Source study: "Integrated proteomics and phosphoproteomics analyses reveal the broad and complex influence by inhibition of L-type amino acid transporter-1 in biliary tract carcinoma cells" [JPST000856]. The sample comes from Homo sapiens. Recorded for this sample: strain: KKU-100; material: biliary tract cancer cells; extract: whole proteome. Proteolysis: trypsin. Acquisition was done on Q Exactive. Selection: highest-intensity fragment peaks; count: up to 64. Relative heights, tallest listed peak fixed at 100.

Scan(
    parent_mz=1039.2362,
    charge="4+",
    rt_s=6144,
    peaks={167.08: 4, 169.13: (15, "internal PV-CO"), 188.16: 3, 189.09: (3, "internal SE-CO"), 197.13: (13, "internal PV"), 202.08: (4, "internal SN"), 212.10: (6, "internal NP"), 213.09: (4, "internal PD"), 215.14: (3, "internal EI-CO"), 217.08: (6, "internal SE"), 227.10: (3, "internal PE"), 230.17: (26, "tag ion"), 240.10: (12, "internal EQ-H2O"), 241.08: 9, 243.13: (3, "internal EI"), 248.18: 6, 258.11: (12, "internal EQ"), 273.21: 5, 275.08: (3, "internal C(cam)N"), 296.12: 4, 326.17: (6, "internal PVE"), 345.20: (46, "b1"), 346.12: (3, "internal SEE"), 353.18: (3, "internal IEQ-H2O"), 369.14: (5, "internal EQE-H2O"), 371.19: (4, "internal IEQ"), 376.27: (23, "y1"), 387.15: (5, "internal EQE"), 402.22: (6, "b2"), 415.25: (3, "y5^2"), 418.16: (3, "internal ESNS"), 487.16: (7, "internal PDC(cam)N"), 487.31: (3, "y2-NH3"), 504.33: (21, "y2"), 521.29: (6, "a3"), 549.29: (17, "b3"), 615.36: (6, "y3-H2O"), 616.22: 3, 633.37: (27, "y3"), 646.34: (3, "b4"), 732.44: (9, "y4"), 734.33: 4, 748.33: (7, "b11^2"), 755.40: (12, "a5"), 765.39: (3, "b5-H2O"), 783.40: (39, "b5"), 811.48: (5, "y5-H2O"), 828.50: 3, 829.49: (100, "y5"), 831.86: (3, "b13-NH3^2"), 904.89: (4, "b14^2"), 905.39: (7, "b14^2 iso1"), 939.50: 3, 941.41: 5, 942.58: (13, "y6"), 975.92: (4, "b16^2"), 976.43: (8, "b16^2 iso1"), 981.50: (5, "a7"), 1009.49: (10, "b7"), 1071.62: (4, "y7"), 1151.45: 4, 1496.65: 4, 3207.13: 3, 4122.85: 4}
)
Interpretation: (tmt)-N(deam)GFPHPEPDC(cam)NPSEAASEESNSEIEQEIPVEQK(tmt)
Assignment confidence: very high, 99%
Chemical formula: C170[13C]8H271N43[15N]2O67S; Intensity explained: 89%; Bond coverage: 16 of 32; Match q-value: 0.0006; Protein match: Nucleolar RNA helicase 2 (DDX21, Q9NR30); Position in protein: 152-184; Organism: Homo sapiens; Precursor neutral mass: 4152.916 Da